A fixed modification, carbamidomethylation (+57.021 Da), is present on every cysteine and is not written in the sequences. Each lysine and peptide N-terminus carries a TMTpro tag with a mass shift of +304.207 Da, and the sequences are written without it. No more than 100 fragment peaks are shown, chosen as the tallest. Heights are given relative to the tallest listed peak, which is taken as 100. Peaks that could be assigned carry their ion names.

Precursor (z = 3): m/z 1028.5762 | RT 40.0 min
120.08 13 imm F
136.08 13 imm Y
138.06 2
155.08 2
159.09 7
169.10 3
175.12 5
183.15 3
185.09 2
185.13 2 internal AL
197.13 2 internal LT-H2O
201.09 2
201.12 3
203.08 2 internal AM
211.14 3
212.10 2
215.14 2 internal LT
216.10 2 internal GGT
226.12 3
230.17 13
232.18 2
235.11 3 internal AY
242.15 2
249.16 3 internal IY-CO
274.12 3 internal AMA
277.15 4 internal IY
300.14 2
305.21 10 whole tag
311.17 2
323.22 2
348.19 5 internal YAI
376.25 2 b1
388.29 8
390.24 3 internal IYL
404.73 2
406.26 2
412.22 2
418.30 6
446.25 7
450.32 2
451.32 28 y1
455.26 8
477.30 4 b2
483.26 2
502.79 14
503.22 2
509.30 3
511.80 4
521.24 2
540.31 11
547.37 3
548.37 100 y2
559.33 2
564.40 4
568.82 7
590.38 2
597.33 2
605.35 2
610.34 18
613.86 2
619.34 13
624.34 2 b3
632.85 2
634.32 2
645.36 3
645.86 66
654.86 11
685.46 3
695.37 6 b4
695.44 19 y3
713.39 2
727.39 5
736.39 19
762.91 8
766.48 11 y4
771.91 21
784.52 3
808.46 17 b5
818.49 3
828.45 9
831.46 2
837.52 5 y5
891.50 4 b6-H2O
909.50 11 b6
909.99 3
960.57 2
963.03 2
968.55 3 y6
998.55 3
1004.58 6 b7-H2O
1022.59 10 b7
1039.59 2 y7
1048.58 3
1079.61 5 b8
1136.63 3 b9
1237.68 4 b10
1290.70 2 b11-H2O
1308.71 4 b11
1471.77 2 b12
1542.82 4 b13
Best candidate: ATM(+15.99)ALTLGGTAYAIYLLAMAAFPK (confidence 99%)
PTMs: oxidation on M3 | Chemical formula: C131[13C]14H233N27[15N]4O37S2 | Calculated mass: 3082.7096 Da | Precursor mass error: -0.9 ppm | Cleavages seen: 20 of 23 | From protein: Cytochrome c oxidase subunit 7A2, mitochondrial (Cox7a2, P48771) | Protein positions: 57-80 | Organism: Mus musculus | Precursor neutral mass: 3082.707 Da | Order not shown by the fragments: I14-L17

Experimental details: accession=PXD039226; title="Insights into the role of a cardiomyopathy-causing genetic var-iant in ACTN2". The material is from Mus musculus. E15.5 ventricular samples prepared and TMTpro 16-plex labelled with the EasyPep mini MS sample prep kit; LC-MS/MS on a Q Exactive HF; Proteome Discoverer 2.2 search against UniProt at 5% FDR. Recorded for this sample: strain: C57BL/6J; material: embryonic heart ventricle; time: embryonic day 15.5; multiplexed genotypes: wild type and homozygous Actn2 p.Met228Thr (6 each). Peptides were produced with trypsin as the protease. Tandem mass spectra were obtained on Q Exactive HF.